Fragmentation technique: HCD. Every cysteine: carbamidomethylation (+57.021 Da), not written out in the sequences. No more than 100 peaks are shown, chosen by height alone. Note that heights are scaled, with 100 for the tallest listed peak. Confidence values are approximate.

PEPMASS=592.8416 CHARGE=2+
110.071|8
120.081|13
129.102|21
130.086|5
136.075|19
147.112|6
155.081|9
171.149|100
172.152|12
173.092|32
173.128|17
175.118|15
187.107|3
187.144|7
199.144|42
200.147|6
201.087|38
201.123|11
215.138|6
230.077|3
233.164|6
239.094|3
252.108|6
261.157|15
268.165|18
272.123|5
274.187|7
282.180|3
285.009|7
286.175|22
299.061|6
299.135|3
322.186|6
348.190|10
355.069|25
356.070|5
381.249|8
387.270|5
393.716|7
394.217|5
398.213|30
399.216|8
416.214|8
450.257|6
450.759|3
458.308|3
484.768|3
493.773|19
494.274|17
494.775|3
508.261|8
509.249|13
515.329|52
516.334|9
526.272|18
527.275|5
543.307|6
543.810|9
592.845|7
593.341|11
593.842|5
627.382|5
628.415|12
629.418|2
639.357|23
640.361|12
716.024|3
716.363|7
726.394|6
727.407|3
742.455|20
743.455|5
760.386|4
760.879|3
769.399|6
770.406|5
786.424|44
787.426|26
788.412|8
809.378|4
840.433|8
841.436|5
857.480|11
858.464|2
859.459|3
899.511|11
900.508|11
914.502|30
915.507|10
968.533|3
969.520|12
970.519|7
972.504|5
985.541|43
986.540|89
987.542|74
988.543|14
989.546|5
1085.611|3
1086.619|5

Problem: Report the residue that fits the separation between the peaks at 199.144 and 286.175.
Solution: The observed gap, 87.031, agrees with the residue mass of serine (S), 87.032.

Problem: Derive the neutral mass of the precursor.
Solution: Neutral mass = 2 × (m/z − 1.00728) = 1183.669 Da.

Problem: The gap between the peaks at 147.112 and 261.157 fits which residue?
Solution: Between the peaks lies a gap of 114.045, matching asparagine (N), for which the residue mass is 114.043.

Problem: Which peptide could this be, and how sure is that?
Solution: VVSLFLQHNK
How sure: 99%

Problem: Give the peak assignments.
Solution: 171.149: a2, 986.540: y8, 987.542: y8 iso1, 786.424: y6, 199.144: b2, 398.213: y3, 787.426: y6 iso1, 639.357: y5, 286.175: b3, 129.102: y1-H2O, 493.773: y8++, 268.165: b3-H2O, 526.272: y4, 494.274: y8++ iso1, 173.128: int SL-CO, 261.157: y2, 988.543: y8 iso2, 120.081: imm(F), 509.249: y4-NH3, 172.152: a2 iso1, 640.361: y5 iso1, 969.520: y8-NH3, 201.123: int SL, 899.511: y7, 900.508: y7 iso1, 348.190: int SLF, 508.261: y4-H2O, 110.071: imm(H), 381.249: b4-H2O, 399.216: y3 iso1, 393.716: y6++, 970.519: y8-NH3 iso1, 592.845: prec++, 252.108: int HN, 769.399: y6-NH3, 147.112: y1, 450.257: y7++, 543.307: y9++, 200.147: b2 iso1, 989.546: y8 iso3, 527.275: y4 iso1, 770.406: y6-NH3 iso1, 394.217: y6++ iso1, 130.086: y1-NH3, 968.533: y8-H2O, 1085.611: y9, 187.107: int VS, 450.759: y7++ iso1, 484.768: y8-H2O++, 494.775: y8++ iso2

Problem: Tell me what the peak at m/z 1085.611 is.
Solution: That's y9 at m/z 1085.611, in other words the last 9 residues (VSLFLQHNK), charge 1+.

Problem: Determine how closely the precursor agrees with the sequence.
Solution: We calculate m/z 592.8429, so the error is -2.3 ppm.

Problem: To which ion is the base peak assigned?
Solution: m/z: 171.149 | Ion: a2 | Description: the first 2 residues (VV), charge 1+, minus CO